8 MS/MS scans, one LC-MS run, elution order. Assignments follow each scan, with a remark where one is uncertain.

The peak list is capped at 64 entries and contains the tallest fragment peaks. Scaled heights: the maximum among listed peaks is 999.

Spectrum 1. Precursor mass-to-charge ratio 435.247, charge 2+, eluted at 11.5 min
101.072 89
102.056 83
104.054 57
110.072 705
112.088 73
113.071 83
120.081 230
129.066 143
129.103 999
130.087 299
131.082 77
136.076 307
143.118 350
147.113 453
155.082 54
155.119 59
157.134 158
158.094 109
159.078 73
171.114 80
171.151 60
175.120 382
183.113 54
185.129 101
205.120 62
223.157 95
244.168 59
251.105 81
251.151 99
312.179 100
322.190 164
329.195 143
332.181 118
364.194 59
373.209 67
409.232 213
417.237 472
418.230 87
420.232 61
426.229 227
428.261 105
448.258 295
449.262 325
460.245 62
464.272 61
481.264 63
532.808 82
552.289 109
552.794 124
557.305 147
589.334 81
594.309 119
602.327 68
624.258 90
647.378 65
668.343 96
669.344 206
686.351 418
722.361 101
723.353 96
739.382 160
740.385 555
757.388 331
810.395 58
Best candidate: none found
Precursor neutral mass: 868.479 Da

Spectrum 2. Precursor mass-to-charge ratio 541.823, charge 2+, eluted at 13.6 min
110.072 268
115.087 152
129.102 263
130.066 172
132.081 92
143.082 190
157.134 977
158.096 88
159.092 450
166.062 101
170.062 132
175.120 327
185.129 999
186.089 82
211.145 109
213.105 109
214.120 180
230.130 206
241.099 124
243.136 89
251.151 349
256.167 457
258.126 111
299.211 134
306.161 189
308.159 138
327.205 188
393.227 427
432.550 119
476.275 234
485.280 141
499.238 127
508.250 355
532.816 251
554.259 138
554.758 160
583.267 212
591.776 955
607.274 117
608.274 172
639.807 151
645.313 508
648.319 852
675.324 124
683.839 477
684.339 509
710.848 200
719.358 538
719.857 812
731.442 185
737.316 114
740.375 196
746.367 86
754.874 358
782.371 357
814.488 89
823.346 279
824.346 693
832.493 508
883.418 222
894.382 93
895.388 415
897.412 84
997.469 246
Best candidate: LHTTVTAALR (confidence 0.85); something else (confidence 0.15)
Mods: none
Chemical formula: C47H83N15O14
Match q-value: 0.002
Precursor neutral mass: 1081.631 Da
Residues whose order the peaks leave open: T4-L9
Interpreted peaks:
110.072,imm. H
175.120,y1
251.151,b2
476.275,y9-H2O²⁺
485.280,y9²⁺
532.816,p-H2O²⁺
731.442,y7
814.488,y8-H2O
832.493,y8
Probable second peptide in the scan: LAAALGQNTHHDFAR, 3+, precursor 541.28. Ions: b2 185.129, b3 256.167, b4 327.205, y3 393.227, y4 508.250, y5 645.313, y6 782.371, y7 883.418, y8 997.469

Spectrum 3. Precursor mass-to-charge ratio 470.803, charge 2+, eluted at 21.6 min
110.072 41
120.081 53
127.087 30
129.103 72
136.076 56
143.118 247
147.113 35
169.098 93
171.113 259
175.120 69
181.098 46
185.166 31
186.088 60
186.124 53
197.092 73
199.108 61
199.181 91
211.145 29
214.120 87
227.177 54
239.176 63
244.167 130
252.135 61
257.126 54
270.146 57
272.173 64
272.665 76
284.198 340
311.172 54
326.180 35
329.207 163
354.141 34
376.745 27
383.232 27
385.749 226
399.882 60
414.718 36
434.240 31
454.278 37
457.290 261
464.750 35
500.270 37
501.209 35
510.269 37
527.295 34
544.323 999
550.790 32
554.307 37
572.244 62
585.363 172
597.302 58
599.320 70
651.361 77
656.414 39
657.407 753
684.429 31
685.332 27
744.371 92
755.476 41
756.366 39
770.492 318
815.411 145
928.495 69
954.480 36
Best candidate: no confident match
Precursor neutral mass: 939.591 Da

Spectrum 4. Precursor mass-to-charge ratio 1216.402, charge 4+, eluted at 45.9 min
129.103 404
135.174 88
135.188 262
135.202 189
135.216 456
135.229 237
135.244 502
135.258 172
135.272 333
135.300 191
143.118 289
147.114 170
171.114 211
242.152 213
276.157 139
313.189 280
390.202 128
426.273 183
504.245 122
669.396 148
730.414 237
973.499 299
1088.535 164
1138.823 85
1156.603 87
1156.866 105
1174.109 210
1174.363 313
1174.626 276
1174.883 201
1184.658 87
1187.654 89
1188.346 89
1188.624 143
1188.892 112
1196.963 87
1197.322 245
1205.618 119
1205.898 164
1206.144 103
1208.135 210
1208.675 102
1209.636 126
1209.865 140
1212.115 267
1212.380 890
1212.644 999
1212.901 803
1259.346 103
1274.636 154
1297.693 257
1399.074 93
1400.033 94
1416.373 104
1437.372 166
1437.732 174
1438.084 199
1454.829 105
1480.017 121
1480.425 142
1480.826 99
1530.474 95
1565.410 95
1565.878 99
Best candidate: unknown
Precursor neutral mass: 4861.579 Da

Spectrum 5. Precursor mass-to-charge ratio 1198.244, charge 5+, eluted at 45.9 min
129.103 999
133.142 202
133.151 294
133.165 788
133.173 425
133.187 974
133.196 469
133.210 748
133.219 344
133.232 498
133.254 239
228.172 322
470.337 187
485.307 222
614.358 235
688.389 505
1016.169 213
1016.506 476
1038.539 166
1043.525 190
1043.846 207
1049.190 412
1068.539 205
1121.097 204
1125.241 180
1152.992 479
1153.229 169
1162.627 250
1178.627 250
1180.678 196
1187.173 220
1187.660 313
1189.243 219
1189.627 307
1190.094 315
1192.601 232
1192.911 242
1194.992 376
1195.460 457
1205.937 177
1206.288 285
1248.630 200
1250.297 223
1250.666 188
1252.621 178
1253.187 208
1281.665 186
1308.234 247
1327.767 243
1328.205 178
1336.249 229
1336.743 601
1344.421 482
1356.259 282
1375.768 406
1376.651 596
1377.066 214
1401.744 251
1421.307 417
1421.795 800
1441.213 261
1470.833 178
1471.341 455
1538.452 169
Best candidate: unassigned
Precursor neutral mass: 5986.184 Da

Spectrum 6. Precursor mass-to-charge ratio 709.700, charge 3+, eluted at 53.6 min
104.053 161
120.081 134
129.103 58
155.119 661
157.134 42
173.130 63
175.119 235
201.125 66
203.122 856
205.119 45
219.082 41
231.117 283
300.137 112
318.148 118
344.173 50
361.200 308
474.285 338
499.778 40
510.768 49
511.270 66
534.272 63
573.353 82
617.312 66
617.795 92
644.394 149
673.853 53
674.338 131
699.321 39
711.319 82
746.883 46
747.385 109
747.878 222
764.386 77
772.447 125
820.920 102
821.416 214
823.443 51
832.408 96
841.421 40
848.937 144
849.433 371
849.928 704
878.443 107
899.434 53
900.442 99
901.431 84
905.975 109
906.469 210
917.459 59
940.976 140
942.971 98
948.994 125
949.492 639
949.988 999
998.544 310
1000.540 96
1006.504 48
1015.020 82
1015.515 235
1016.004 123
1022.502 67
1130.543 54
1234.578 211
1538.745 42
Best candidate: unknown
Precursor neutral mass: 2126.078 Da

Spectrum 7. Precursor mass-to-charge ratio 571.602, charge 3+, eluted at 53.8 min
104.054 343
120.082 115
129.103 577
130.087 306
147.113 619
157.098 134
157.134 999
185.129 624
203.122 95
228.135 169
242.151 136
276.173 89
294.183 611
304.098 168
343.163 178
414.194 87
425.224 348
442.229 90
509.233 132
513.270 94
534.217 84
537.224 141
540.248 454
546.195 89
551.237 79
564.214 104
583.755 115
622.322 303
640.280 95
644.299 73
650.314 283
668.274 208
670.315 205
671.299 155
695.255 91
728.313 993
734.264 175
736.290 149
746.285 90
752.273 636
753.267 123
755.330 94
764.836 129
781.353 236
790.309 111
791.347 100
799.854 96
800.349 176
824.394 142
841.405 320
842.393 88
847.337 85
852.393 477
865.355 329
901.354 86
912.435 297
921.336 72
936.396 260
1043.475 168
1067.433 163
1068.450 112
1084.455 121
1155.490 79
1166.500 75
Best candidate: no peptide assigned
Precursor neutral mass: 1711.784 Da

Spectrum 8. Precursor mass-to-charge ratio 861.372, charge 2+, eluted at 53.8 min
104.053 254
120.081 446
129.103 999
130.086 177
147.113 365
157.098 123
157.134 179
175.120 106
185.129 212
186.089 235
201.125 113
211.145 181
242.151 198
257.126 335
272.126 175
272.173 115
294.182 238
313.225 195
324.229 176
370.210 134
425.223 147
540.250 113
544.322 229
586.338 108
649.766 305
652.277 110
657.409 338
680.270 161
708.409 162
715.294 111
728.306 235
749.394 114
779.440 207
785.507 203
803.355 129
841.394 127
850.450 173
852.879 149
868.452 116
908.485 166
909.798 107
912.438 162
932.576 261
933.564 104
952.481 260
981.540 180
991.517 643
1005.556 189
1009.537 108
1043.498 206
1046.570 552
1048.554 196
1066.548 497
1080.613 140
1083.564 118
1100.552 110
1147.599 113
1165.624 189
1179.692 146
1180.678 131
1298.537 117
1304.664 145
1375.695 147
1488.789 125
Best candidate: unassigned
Precursor neutral mass: 1720.729 Da

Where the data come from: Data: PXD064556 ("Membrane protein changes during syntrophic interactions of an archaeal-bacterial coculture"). The study covers Nitratidesulfovibrio vulgaris str. Hildenborough and Methanococcus maripaludis S2. The sample: material: whole cells; medium: CCMA medium, anaerobic, 37 °C; time: stationary phase. The protein sample was treated with trypsin for digestion. Recorded with HCD fragmentation (instrument: Orbitrap Exploris 480).